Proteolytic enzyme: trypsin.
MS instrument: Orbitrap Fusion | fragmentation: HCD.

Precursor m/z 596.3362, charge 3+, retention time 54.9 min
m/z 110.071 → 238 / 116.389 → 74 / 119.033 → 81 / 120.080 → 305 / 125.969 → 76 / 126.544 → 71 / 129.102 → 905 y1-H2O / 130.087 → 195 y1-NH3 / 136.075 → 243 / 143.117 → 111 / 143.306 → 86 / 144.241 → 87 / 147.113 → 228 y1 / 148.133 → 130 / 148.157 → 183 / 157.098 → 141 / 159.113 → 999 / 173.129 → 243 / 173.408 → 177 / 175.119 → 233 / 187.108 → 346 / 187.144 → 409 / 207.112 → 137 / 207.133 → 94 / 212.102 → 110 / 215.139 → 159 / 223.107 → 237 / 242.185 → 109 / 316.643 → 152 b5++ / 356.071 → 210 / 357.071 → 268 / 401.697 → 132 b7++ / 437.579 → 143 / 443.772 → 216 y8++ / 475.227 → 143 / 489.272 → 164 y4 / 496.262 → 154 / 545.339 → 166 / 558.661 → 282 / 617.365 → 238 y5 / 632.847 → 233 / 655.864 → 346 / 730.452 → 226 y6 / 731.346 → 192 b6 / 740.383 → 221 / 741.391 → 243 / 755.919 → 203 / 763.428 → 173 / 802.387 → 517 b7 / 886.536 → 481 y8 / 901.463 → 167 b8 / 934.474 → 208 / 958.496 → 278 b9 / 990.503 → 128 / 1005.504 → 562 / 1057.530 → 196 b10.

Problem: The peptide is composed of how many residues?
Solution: 16 amino acid residues.

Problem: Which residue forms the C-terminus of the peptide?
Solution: Lysine, i.e. K.

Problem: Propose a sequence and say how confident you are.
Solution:
1. DMRQTVAVGVIKNVEK (99%)

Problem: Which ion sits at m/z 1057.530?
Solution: The m/z 1057.530 peak is b10, meaning the first 10 residues (DMRQTVAVGV), charge 1+.

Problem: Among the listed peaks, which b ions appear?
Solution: b5, b6, b7, b8, b9 and b10.

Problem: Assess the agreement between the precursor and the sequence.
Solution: The deviation from the calculated m/z of 596.3330 is +5.4 ppm.